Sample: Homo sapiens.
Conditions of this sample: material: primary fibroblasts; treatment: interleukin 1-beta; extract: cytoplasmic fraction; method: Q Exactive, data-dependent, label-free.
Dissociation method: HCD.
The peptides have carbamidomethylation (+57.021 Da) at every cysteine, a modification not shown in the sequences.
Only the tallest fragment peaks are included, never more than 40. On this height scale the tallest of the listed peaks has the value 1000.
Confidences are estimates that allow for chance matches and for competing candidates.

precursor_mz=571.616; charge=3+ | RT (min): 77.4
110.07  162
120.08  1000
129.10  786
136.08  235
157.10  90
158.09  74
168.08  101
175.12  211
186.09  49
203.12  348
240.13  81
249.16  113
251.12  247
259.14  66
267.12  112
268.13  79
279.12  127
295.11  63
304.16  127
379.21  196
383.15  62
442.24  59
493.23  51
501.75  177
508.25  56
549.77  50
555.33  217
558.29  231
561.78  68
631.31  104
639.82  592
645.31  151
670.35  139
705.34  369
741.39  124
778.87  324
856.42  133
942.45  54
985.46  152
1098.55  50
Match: GVFMYISNRHEFGR
Reliability: secure
Also possible: none
Bond coverage: 9 of 13
Species: Homo sapiens
Neutral mass: 1711.826 Da
Order not shown by the fragments: G1-V2, S7-R9, F12-G13
Interpreted peaks:
110.07  162 = H immonium
120.08  1000 = F immonium
129.10  786 = a2
136.08  235 = Y immonium
157.10  90 = b2
158.09  74 = y1-NH3
168.08  101 = n/a
175.12  211 = y1
186.09  49 = n/a
203.12  348 = n/a
240.13  81 = n/a
249.16  113 = n/a
251.12  247 = internal FM-CO
259.14  66 = n/a
267.12  112 = internal MY-CO
268.13  79 = n/a
279.12  127 = internal FM
295.11  63 = internal MY
304.16  127 = b3
379.21  196 = y3
383.15  62 = n/a
442.24  59 = n/a
493.23  51 = y8-NH3++
501.75  177 = y8++
508.25  56 = y4
549.77  50 = y9-NH3++
555.33  217 = n/a
558.29  231 = y9++
561.78  68 = n/a
631.31  104 = y10-NH3++
639.82  592 = y10++
645.31  151 = y5
670.35  139 = n/a
705.34  369 = y11++
741.39  124 = n/a
778.87  324 = y12++
856.42  133 = n/a
942.45  54 = n/a
985.46  152 = y8-NH3
1098.55  50 = y9-NH3